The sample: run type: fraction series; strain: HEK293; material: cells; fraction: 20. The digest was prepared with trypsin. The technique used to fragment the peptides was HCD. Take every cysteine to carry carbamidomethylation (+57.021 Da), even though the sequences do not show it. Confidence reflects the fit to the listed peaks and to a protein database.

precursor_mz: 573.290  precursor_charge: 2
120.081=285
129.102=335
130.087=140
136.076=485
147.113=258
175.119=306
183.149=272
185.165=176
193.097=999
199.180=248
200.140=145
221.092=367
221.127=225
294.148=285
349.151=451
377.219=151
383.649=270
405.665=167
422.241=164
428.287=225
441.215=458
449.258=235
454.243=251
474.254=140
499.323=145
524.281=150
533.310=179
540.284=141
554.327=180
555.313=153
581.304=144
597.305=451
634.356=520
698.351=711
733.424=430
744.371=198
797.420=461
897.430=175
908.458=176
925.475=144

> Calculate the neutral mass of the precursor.
The m/z less the proton mass (1.00728), all multiplied by 2, is 1144.565 Da.

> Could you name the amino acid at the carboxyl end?
K, lysine.

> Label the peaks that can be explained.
{"a2+": 193.097, "y6+": 698.351, "y6-CH4SO+": 634.356, "Imm-Y": 136.076, "y7+": 797.420, "y3+": 441.215, "b3+": 349.151, "y5+": 597.305, "y7-CH4SO+": 733.424, "b2+": 221.092, "y1-H2O+": 129.102, "Imm-F": 120.081, "y2+": 294.148, "y1+": 147.113, "y8-H2O++": 454.243, "y5-CH4SO+": 533.310, "y8-NH3+": 908.458, "y3-CH4SO+": 377.219, "y8+": 925.475, "y4+": 540.284, "y1-NH3+": 130.087}

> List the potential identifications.
GYQVTGVFM[Oxidation]K
Match confidence: 0.99

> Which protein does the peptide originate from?
Mitochondrial tRNA-specific 2-thiouridylase 1 (TRMU, O75648), residues 28 to 37.

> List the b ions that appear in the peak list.
b2 and b3.

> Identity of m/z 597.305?
The m/z 597.305 peak is y5+, meaning the last 5 residues (GVFMK), charge 1+.

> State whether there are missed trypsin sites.
There are none.